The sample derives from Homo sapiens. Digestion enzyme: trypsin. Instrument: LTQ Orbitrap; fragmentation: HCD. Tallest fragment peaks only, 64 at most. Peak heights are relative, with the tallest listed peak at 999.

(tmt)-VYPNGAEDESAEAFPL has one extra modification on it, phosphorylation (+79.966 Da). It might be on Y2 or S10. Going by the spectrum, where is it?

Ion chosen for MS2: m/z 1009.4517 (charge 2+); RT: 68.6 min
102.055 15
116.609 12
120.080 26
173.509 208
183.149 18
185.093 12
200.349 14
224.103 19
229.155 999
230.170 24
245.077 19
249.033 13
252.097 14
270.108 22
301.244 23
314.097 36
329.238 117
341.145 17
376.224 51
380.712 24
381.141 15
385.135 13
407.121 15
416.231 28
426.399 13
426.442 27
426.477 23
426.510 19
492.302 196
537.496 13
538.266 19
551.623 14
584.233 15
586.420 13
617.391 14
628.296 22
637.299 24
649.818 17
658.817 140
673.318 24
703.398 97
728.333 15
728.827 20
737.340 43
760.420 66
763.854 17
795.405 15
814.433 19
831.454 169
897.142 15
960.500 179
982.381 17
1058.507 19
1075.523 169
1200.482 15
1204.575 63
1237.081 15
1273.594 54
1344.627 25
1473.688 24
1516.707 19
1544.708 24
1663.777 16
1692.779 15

The modification sits at S10, so the peptide is (tmt)-VYPNGAEDES(ph)AEAFPL. Judged by b2 at 492.302, b7 at 960.500 and b8 at 1075.523, the fit is to S10 and not to Y2.

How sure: 0.99
Annotated peaks:
102.055,immonium E
120.080,immonium F
229.155,y2
230.170,tag ion
245.077,internal-ED
301.244,a1
329.238,b1
376.224,y3
492.302,b2
584.233,internal-PNGAED
703.398,b4
760.420,b5
814.433,b6-NH3
831.454,b6
960.500,b7
1058.507,b8-NH3
1075.523,b8
1204.575,b9
1273.594,b10-H3PO4
1344.627,b11-H3PO4
1544.708,b13-H3PO4